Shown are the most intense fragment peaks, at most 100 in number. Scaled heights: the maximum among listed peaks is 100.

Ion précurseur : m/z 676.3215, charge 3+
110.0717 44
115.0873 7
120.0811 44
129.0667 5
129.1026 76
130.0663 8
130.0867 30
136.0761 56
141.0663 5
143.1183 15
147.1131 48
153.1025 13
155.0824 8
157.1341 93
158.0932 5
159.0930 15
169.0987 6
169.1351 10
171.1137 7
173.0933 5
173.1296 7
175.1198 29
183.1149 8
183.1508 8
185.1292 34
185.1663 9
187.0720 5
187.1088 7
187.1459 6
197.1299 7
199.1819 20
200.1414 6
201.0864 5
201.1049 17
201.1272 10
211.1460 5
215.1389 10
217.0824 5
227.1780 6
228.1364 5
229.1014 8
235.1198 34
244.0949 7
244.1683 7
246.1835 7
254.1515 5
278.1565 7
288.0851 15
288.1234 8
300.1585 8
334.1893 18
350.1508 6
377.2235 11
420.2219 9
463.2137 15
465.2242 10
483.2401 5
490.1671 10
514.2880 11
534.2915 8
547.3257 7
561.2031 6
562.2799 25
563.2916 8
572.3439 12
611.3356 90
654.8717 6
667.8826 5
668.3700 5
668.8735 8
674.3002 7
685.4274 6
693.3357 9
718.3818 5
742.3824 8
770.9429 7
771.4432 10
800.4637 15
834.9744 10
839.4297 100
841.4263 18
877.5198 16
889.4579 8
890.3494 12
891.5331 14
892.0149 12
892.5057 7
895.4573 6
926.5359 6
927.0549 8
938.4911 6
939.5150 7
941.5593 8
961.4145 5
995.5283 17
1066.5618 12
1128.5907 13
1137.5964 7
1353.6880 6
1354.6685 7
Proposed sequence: ALDGDMATDAAGVPMPHVMK, probability 90%
Modified residues: none
Elemental formula: C85H139N23O28S3
Calculated mass: 2025.9322 Da
Error: +5.2 ppm
Bond coverage: 14 of 19
Measured neutral mass: 2025.943 Da
Annotated peaks: 110.0717 H immonium, 129.1026 y1-18, 130.0867 y1-17, 147.1131 y1, 157.1341 a2, 185.1292 b2, 228.1364 int. AGV, 254.1515 int. GVP, 278.1565 y2, 288.0851 int. DGD, 288.1234 int. ATD, 300.1585 b3, 334.1893 int. PHV, 377.2235 y3, 420.2219 y7^2+, 463.2137 int. PMPH, 514.2880 y4, 562.2799 int. PMPHV, 611.3356 y5, 742.3824 y6, 839.4297 y7, 890.3494 b9, 938.4911 y8, 961.4145 b10, 995.5283 y9, 1066.5618 y10, 1137.5964 y11, 1353.6880 y13

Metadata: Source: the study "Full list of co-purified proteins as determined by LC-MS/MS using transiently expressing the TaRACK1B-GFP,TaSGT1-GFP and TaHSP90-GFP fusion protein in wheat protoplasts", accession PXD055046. The biological material was derived from Triticum aestivum. Sample details: material: protoplasts; genotype: transient expression of TaSGT1-GFP; treatment: bait TaSGT1-GFP; time: 16 h after transfection; extract: immunoprecipitation eluate. Protein digestion was performed with trypsin. Which fragmentation method? HCD.